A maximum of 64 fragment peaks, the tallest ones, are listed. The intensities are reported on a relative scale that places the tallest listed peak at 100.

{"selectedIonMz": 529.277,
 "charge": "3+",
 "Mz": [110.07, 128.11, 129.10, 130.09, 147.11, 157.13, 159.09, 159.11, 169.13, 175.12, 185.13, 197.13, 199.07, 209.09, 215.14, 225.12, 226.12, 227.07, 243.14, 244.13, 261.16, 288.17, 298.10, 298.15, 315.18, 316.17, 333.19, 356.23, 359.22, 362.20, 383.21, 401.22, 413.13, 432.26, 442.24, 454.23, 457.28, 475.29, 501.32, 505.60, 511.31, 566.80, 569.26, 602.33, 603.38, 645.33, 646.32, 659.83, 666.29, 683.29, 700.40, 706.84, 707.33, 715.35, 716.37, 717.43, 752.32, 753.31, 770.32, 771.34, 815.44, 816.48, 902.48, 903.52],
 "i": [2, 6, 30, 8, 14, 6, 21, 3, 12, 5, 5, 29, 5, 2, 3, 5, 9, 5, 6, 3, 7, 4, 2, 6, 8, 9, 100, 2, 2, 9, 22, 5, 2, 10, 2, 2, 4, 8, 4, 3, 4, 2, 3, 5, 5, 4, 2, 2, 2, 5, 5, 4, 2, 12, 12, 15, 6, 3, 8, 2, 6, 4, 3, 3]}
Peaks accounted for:
129.10	y1-18
717.43	y6
147.11	y1
362.20	y3
475.29	y4
130.09	y1-17
770.32	b8
261.16	y2
157.13	a2
752.32	b8-18
683.29	b7
185.13	b2
603.38	y5
602.33	y11^2
700.40	y6-17
457.28	y4-18
816.48	y7
753.31	b8-17
903.52	y8
569.26	b6
244.13	y2-17
505.60	y14^3
566.80	y10^2
359.22	y6^2
454.23	b5
356.23	int NKL
659.83	y12^2
Interpretation: ALT[Dehydrated]DADNSVNKLTNK [0.80]; or ALTD[Dehydrated]ADNSVNKLTNK [0.10]
Protein: Laminin subunit alpha-3 (LAMA3, Q16787) | Residues: 2331-2345 | Species: Homo sapiens | Neutral mass: 1584.809 Da

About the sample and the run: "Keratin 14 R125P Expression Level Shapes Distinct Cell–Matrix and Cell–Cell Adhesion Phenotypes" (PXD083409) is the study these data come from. Organism of origin: Homo sapiens. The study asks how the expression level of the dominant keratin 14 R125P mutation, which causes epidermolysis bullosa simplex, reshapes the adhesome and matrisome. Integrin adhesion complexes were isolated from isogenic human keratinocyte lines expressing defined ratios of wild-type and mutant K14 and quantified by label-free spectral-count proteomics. Conditions of this sample: material: integrin adhesion complexes from keratinocytes; time: 72 h culture; extract: DTBP-crosslinked integrin adhesion complex isolation, in-gel trypsin digestion. The digestion used trypsin. The data come from Q Exactive HF.